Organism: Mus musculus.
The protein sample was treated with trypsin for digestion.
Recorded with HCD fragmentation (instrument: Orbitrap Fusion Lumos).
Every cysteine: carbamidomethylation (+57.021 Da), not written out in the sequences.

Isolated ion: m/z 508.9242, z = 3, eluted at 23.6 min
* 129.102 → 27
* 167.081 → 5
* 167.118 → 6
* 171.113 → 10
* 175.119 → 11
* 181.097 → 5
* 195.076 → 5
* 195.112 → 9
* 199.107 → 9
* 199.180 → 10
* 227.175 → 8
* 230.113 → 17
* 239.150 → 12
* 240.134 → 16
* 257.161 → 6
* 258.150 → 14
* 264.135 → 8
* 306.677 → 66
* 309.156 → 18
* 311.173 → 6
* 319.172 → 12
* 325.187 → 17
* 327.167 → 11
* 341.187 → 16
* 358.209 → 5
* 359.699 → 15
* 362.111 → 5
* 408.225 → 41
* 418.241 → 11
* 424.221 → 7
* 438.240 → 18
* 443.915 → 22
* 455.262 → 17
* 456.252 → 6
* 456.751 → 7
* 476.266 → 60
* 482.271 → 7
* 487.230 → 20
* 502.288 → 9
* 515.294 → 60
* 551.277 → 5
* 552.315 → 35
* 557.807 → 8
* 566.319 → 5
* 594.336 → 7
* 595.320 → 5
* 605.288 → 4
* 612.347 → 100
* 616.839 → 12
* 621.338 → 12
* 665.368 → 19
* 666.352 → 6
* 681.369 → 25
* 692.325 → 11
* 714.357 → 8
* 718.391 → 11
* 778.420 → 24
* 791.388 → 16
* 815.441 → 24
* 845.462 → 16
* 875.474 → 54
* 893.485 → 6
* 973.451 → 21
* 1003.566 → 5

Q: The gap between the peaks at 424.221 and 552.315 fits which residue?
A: Observed 128.094, residue mass 128.095, matched to lysine (K).

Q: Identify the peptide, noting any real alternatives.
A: {"PPTQKPPS[+79.9663]PPVSGR": 0.99}

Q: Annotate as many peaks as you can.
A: 612.347 is y6 | 306.677 is y6++ | 515.294 is y5 | 476.266 is parent-H3PO4+++ | 875.474 is y9-H3PO4 | 408.225 is b8-H3PO4++ | 552.315 is b5 | 681.369 is y7-H3PO4 | 778.420 is y8-H3PO4 | 815.441 is b8-H3PO4 | 973.451 is y9 | 487.230 is y9++ | 665.368 is y13-H3PO4++ | 309.156 is int. PTQ-H2O | 438.240 is y9-H3PO4++ | 325.187 is b6++ | 230.113 is int. TQ | 455.262 is int. PTQK | 341.187 is y7-H3PO4++ | 258.150 is y5++ | 319.172 is y3 | 616.839 is y12-H3PO4++ | 327.167 is int. PTQ | 175.119 is y1 | 418.241 is y4 | 171.113 is int. PT-CO | 199.107 is int. PT | 502.288 is y10-H3PO4++ | 195.112 is b2 | 714.357 is y13++ | 424.221 is b4 | 456.751 is b9-H3PO4++ | 594.336 is y6-H2O | 257.161 is int. QK | 167.118 is a2 | 595.320 is y6-NH3 | 551.277 is y10++ | 362.111 is int. PPS[+79.9663] | 1003.566 is y10-H3PO4 | 566.319 is y11-H3PO4++ | 181.097 is int. PT-H2O | 358.209 is int. TQK

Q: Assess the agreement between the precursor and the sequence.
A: Error +0.7 ppm vs. calculated m/z 508.9239.

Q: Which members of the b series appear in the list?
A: b2, b4, b5 and b6.

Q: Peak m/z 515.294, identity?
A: Identity of m/z 515.294: y5 - the last 5 residues (PVSGR), charge 1+.